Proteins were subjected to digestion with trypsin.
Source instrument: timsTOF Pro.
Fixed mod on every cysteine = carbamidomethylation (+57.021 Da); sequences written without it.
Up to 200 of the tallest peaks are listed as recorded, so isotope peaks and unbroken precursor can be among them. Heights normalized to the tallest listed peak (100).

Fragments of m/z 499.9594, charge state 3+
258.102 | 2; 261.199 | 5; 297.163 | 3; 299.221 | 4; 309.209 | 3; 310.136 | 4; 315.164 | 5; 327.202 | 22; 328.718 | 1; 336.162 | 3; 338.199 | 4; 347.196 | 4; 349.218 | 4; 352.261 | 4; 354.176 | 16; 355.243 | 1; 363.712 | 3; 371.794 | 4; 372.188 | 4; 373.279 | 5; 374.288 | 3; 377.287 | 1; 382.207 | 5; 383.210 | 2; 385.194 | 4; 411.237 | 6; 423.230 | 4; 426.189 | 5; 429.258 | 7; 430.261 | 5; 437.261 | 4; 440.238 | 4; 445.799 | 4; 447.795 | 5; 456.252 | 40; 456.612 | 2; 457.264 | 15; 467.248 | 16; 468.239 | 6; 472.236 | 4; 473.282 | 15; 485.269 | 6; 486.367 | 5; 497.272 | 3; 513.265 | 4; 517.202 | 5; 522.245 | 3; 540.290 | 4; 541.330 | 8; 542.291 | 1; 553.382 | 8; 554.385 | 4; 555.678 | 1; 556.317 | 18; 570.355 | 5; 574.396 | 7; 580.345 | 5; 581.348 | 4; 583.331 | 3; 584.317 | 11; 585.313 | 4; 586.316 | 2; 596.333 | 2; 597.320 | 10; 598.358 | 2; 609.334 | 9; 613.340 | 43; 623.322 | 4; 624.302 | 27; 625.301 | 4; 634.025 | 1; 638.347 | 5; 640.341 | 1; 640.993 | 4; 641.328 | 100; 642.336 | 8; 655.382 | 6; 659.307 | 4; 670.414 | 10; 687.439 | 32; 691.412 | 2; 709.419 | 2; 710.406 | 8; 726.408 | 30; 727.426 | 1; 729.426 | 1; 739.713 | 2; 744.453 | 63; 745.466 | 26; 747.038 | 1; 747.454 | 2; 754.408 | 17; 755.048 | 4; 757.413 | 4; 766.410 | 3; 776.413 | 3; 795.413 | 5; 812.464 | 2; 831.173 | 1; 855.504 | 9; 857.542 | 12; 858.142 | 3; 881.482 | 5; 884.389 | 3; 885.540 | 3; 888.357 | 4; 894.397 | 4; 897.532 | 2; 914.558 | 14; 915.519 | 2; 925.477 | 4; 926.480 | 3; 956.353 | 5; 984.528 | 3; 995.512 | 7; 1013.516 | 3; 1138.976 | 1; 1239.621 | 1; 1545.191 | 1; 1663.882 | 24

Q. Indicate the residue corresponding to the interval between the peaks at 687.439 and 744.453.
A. The gap amounts to 57.014; the matching residue is glycine (G) at residue mass 57.021.

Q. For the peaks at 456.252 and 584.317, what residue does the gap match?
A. For a gap of 128.065, the match is glutamine (Q), with residue mass 128.059.

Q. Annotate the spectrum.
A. 373.279 [y3]; 486.367 [y4]; 687.439 [y6]; 744.453 [y7]; 857.542 [y8]; 914.558 [y9]; 456.252 [b4]; 584.317 [b5]; 641.328 [b6]; 754.408 [b7]; 925.477 [b9]; 670.414 [y6-NH3]; 727.426 [y7-NH3]; 897.532 [y9-NH3]; 309.209 [b3-H2O]; 623.322 [b6-H2O]; 624.302 [b6-NH3]; 299.221 [a3]; 556.317 [a5]; 613.340 [a6]; 315.164 [internal NSI]; 625.301 [b6-NH3+i]; 642.336 [b6+i]; 926.480 [b9+i]

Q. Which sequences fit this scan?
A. RGIEQGIGNSILIK
Certainty: 0.99

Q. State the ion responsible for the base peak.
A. The peak at m/z 641.328 belongs to b6, i.e. the first 6 residues (RGIEQG), charge 1+.

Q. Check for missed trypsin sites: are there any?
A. The missed-cleavage count is 1, with no cut after R1.

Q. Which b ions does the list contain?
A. b4, b5, b6, b7 and b9.